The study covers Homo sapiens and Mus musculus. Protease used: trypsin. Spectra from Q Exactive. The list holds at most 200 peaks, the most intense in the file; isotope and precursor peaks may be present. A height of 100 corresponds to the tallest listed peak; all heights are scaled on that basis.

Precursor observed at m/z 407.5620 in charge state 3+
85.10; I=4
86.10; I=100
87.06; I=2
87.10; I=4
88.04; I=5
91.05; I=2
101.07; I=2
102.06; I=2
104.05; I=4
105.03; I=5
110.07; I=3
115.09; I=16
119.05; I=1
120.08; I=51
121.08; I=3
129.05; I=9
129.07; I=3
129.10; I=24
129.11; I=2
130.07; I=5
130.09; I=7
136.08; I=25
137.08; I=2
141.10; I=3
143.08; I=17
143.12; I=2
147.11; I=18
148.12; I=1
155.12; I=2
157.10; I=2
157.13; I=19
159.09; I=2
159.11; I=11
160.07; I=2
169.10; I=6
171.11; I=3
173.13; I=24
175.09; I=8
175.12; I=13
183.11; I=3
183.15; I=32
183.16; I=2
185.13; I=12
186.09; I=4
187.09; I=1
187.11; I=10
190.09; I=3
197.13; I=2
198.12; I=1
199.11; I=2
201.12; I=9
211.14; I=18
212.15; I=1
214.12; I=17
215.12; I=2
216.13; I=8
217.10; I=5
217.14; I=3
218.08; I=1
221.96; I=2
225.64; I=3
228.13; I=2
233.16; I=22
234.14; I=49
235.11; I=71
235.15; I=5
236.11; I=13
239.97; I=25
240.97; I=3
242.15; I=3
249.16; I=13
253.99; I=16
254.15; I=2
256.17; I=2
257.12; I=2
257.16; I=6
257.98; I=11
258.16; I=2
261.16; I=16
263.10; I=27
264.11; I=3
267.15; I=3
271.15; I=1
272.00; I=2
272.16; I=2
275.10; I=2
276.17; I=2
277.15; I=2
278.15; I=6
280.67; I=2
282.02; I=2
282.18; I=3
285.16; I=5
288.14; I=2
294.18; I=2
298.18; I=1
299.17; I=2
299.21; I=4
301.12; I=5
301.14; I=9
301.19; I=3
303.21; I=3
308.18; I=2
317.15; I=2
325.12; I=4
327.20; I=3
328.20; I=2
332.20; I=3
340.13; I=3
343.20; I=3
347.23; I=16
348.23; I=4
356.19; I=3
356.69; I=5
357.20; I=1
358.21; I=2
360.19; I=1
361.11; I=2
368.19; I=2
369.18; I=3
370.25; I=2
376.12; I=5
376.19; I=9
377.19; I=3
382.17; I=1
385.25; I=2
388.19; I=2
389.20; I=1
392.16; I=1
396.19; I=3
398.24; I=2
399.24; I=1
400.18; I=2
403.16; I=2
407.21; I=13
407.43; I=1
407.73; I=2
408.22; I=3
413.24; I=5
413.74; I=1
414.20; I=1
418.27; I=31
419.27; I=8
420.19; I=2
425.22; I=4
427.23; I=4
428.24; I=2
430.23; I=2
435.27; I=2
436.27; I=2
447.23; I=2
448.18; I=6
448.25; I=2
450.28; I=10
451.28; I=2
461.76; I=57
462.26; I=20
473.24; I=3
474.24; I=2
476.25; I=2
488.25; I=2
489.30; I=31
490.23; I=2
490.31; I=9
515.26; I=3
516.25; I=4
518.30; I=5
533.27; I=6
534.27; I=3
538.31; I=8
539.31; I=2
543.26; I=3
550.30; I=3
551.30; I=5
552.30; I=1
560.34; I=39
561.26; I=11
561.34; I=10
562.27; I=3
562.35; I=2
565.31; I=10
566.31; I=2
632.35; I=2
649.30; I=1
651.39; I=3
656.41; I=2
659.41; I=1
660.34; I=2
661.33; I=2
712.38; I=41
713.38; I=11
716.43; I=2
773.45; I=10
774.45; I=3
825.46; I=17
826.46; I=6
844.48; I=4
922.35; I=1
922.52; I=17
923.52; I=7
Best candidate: VAQQQRYLSK (95%)
Precursor error: -2.6 ppm
Share of listed intensity explained: 26%
Bonds covered: 7 of 9
Species: Mus musculus
Observed mass: 1219.664 Da
Stretches of unproven order: V1-A2, Q5-R6
Fragment annotation:
| m/z | ion |
|---|---|
| 86.10 | Imm-L/I |
| 87.10 | Imm-L/I isotope |
| 101.07 | Imm-Q |
| 129.10 | y1-H2O+ |
| 130.09 | y1-NH3+ |
| 136.08 | Imm-Y |
| 137.08 | Imm-Y isotope |
| 143.12 | a2+ |
| 147.11 | y1+ |
| 148.12 | y1+ isotope |
| 171.11 | b2+ |
| 216.13 | y2-H2O+ |
| 217.14 | y2-H2O+ isotope |
| 234.14 | y2+ |
| 235.15 | y2+ isotope |
| 299.17 | b3+ |
| 308.18 | y7+++ |
| 347.23 | y3+ |
| 348.23 | y3+ isotope |
| 356.19 | b6++ |
| 427.23 | b4+ |
| 428.24 | b4+ isotope |
| 461.76 | y7++ |
| 462.26 | y7++ isotope |
| 922.52 | y7+ |
| 923.52 | y7+ isotope |
Probable second peptide in the scan: DFLAGGVAAAISK (3+, m/z 407.23): b2+ 263.10, b3+ 376.19, y4+ 418.27, b4+ 447.23, y5+ 489.30, y6+ 560.34, b6+ 561.26, y7+ 659.41, b7+ 660.34, y8+ 716.43, y9+ 773.45